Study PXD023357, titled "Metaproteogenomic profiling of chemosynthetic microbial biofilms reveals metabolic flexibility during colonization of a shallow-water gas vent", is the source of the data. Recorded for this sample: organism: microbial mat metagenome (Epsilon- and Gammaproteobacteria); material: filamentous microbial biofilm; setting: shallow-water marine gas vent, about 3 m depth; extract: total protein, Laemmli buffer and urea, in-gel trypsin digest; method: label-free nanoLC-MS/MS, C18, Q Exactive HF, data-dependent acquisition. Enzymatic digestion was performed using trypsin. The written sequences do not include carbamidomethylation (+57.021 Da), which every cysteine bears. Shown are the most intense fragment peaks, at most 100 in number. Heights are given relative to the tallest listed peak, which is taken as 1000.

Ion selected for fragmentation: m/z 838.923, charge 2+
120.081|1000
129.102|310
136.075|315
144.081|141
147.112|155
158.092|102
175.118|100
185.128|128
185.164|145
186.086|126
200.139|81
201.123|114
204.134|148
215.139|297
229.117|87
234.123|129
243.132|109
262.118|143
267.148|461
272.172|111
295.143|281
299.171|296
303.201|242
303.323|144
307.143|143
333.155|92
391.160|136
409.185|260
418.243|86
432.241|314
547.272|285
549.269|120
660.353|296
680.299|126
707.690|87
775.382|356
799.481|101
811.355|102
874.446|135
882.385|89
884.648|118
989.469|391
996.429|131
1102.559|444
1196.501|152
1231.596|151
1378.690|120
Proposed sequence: IANFEIDVDIN(deam)EVGK (firm, 99%)
Elemental formula: C74H117N17O27
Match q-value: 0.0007
Neutral mass: 1675.831 Da
Ion assignments: 120.08 -> immonium F, 1102.56 -> y(10), 989.47 -> y(9), 775.38 -> y(7), 432.24 -> y(4), 129.10 -> y(1)-H2O, 215.14 -> EI-CO internal, 660.35 -> y(6), 299.17 -> b(3), 547.27 -> y(5), 303.20 -> y(3), 147.11 -> y(1), 1231.60 -> y(11), 204.13 -> y(2), 262.12 -> NF internal, 391.16 -> NFE internal, 874.45 -> y(8), 234.12 -> NF-CO internal, 185.13 -> b(2), 186.09 -> AN internal, 201.12 -> ID-CO internal, 243.13 -> EI internal, 158.09 -> AN-CO internal, 333.16 -> ANF internal, 229.12 -> ID internal